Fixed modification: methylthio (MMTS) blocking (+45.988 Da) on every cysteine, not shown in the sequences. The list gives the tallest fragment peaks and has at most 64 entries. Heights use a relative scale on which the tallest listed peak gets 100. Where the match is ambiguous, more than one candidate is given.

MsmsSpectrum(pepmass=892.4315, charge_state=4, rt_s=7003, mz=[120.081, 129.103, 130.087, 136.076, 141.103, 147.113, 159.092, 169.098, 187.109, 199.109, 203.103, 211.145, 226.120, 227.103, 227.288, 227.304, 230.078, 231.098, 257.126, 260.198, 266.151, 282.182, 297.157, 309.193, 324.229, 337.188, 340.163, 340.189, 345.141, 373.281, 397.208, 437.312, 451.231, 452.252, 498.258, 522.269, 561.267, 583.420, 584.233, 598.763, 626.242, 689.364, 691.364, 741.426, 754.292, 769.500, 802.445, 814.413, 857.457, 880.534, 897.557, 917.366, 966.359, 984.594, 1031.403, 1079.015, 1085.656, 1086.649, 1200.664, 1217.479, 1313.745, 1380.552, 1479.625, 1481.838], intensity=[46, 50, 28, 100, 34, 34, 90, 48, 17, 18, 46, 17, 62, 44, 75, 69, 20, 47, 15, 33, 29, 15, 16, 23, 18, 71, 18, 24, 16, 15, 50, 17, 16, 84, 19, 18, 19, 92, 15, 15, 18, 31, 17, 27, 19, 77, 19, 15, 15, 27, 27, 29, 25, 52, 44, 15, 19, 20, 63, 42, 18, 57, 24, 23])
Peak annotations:
m/z 147.113: y1
m/z 260.198: y2
m/z 373.281: y3
m/z 583.420: y5
m/z 769.500: y6
m/z 897.557: y7
m/z 984.594: y8
m/z 1200.664: y10
m/z 1313.745: y11
m/z 1481.838: y13
m/z 741.426: y13^2
m/z 231.098: b2
m/z 345.141: b3
m/z 129.103: y1-H2O
m/z 130.087: y1-NH3
m/z 880.534: y7-NH3
m/z 584.233: b6-H2O
m/z 203.103: a2
m/z 141.103: int PA-CO
m/z 169.098: int PA
m/z 199.109: int TP
m/z 211.145: int PI
m/z 226.120: int PQ
m/z 230.078: int ND
m/z 282.182: int PAI
m/z 324.229: int PIL
m/z 397.208: int PAID
m/z 437.312: int PILL
m/z 498.258: int PAIDT
m/z 561.267: int PQSFT
m/z 120.081: Imm-F
m/z 136.076: Imm-Y
m/z 159.092: Imm-W
Putative peptide: TENDAADTGDYMIKPQSFTPAIDTSQWPILLK
Assignment confidence: 90%
Calculated mass: 3565.7287 Da | Precursor mass error: -8.9 ppm | Share of listed intensity explained: 57% | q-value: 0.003

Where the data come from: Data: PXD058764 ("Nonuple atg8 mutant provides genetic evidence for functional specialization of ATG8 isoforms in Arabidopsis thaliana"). Derived from Arabidopsis thaliana. Protease for the digest: trypsin. These are HCD spectra acquired on Orbitrap Exploris 480.